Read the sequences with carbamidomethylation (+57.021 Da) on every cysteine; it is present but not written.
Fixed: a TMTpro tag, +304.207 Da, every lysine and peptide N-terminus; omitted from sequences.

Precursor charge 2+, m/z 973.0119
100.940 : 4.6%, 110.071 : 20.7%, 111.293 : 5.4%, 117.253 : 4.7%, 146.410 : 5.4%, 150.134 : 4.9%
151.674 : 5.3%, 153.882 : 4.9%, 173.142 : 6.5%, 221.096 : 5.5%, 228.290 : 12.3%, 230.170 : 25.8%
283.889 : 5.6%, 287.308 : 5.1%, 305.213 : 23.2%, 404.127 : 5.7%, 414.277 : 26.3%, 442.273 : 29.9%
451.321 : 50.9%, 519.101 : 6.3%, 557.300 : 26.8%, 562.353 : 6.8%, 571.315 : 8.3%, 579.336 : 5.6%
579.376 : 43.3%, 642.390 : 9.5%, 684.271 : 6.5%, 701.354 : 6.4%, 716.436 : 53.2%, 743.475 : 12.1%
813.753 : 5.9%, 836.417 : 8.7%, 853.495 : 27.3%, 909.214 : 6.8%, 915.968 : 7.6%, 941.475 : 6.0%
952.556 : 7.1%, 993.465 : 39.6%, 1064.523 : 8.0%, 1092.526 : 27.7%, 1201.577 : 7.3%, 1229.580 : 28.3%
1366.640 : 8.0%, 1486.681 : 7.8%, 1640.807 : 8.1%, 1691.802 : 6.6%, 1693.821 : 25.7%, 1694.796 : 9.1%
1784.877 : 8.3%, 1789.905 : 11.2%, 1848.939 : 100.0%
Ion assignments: y_1 = 451.321, y_2 = 579.376, y_3 = 716.436, y_4 = 853.495, y_5 = 952.556, b_1 = 442.273, b_2 = 557.300, b_4 = 701.354, b_6 = 993.465, b_7 = 1092.526, b_8 = 1229.580, b_9 = 1366.640, y_2-NH3 = 562.353, a_1 = 414.277, imm H = 110.071, intact tag = 305.213
Matches:
* HDSGYEVHHQK | 0.99
Modified residues: only the fixed ones; Formula: C73[13C]14H131N21[15N]4O25; Calculated mass: 1944.0099 Da; Mass error: -0.3 ppm; Backbone bonds with an ion: 8 of 10; Protein: Amyloid-beta precursor protein (APP, P05067); Protein positions: 677-687; Taxon: Homo sapiens; Residues the ladder does not order: S3-G4, Y5-E6

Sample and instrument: The sample originates from Homo sapiens. Recorded for this sample: strain: HepaRG. Digestion of the proteins employed trypsin.